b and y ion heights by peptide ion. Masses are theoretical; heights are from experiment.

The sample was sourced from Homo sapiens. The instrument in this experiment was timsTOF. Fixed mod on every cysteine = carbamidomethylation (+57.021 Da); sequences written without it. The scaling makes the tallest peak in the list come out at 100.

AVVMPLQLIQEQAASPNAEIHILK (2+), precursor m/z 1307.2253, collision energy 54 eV
270.181|61 b3
510.340|93 y4
611.359|30 b6
739.417|46 b7
852.501|100 b8
965.585|41 b9
1034.599|41 y9
1093.644|30 b10
1121.631|40 y10
1192.668|35 y11
1222.686|28 b11
1492.819|51 b14

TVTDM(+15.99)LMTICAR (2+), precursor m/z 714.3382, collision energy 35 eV
246.156|92 y2
406.187|96 y3
417.198|40 b4
519.271|40 y4
564.233|73 b5
620.318|100 y5
677.317|35 b6
751.359|63 y6
864.443|63 y7
909.406|34 b8
1011.478|49 y8
1126.505|46 y9
1227.553|34 y10

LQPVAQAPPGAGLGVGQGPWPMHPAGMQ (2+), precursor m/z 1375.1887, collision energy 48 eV
637.367|51 b6
708.404|66 b7
1030.568|100 b11
1087.589|50 b12
1336.593|49 y12

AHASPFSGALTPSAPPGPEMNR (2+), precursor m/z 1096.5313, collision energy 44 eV
897.425|100 y8
939.468|85 b10
1040.516|74 b11
1152.547|53 y11
1295.638|31 b14
1392.691|40 b15

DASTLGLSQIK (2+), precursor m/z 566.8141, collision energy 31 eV
388.255|50 y3
475.287|67 y4
588.372|73 y5
645.393|72 y6
658.341|86 b7
758.477|100 y7
859.525|90 y8

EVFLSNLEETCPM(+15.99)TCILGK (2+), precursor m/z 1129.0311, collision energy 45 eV
376.187|37 b3
576.303|32 b5
803.430|22 b7
838.416|64 y7
932.472|100 b8
935.469|32 y8
1095.500|35 y9
1196.547|32 y10
1325.590|51 y11

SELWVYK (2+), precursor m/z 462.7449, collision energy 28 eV
310.176|35 y2
330.166|37 b3
409.245|40 y3
516.245|25 b4
595.324|74 y4
615.314|16 b5
708.408|100 y5
837.451|8 y6

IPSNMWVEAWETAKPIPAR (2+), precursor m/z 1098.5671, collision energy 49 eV
343.209|54 y3
553.346|100 y5
681.441|97 y6
729.339|46 b6
828.407|76 b7
853.525|34 y8
957.450|23 b8
1028.487|16 b9
1168.647|70 y10
1343.609|24 b11
1368.727|21 y12
1515.694|35 b13

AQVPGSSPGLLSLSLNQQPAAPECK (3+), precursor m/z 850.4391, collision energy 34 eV
200.103|18 b2
299.171|29 b3
307.143|18 y2
386.687|45 y7(2+)
436.186|7 y3
450.716|23 y8(2+)
514.745|15 y9(2+)
533.239|100 y4
540.278|32 b6
571.767|32 y10(2+)
604.276|34 y5
627.310|12 b7
628.309|13 y11(2+)
671.825|8 y12(2+)
675.313|12 y6
724.362|11 b8
728.367|14 y13(2+)
771.883|16 y14(2+)
772.366|49 y7
781.384|6 b9
828.425|28 y15(2+)
894.468|16 b10
900.424|18 y8
913.477|9 y17(2+)
962.004|23 y18(2+)
1005.520|23 y19(2+)
1007.552|14 b11
1028.483|8 y9
1049.036|6 y20(2+)
1077.547|19 y21(2+)
1094.584|12 b12
1126.073|33 y22(2+)
1142.526|21 y10
1175.607|16 y23(2+)
1207.668|12 b13
1255.610|10 y11
1294.700|10 b14
1342.642|17 y12
1407.784|14 b15
1521.827|8 b16

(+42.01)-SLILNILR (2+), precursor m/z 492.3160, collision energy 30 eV
243.134|12 b2
288.203|10 y2
356.218|10 b3
401.287|9 y3
469.302|5 b4
515.330|49 y4
583.345|4 b5
628.414|100 y5
696.429|5 b6
741.498|41 y6
854.582|8 y7